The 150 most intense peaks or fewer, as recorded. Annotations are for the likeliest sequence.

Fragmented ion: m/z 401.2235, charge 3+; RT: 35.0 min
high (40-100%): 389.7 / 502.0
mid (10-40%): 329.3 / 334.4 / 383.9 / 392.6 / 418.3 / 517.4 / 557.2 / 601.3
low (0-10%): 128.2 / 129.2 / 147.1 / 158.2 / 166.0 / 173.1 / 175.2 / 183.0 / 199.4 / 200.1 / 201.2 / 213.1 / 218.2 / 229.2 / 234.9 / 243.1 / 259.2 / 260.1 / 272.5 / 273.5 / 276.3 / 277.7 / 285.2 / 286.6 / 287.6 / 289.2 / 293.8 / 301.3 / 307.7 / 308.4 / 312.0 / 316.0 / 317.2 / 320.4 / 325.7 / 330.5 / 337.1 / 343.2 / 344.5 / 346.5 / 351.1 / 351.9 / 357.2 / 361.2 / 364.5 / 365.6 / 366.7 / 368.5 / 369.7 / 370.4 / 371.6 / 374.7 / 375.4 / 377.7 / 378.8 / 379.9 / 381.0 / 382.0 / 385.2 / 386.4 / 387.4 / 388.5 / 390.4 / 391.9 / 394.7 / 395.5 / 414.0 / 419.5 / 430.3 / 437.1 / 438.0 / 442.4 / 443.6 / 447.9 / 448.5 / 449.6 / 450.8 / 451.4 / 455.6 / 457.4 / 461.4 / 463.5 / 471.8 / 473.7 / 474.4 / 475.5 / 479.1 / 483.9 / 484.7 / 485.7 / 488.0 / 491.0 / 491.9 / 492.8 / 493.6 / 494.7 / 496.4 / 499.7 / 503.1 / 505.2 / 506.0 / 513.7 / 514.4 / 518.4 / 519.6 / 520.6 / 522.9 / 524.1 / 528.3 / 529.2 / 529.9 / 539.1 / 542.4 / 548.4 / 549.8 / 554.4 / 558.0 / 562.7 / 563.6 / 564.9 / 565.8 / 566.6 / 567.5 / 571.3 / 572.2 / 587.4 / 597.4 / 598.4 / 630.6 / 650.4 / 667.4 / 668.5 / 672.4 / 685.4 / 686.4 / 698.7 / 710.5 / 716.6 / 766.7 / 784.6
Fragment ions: 502.0 is y(9)^2 | 418.3 is y(4) | 517.4 is y(5) | 383.9 is b(7)-18^2 | 557.2 is y(10)-18^2 or y(10)-17^2 | 392.6 is b(7)^2 | 334.4 is b(6)-18^2 | 200.1 is b(2) | 343.2 is b(6)^2 | 289.2 is y(3) | 565.8 is y(10)^2 | 259.2 is y(5)^2 | 685.4 is b(6) | 451.4 is y(8)^2 | 419.5 is y(4) M+1 | 518.4 is y(5) M+1 | 686.4 is b(6) M+1
Sequence: AQTRDIVEAAK - firm, 99%
Modified residues: none
Elemental formula: C50H88N16O18
Calculated monoisotopic mass: 1200.6463 Da
Error: +2.0 ppm
Backbone bonds with an ion: 6 of 10
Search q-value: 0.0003
Source protein: Bifunctional 2',3'-cyclic-nucleotide 2'-phosphodiesterase/3'-nucleotidase (E0H31_09320, A0A8G2MR38)
Order not fixed by the main ion series: R4-I6, A9-K11

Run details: Sample details: material: root nodule bacteroids. Proteolysis was carried out with trypsin. The measurements used LTQ Orbitrap as the mass spectrometer and CID for fragmentation. MS2 resolution: low (0.5 m/z tolerance).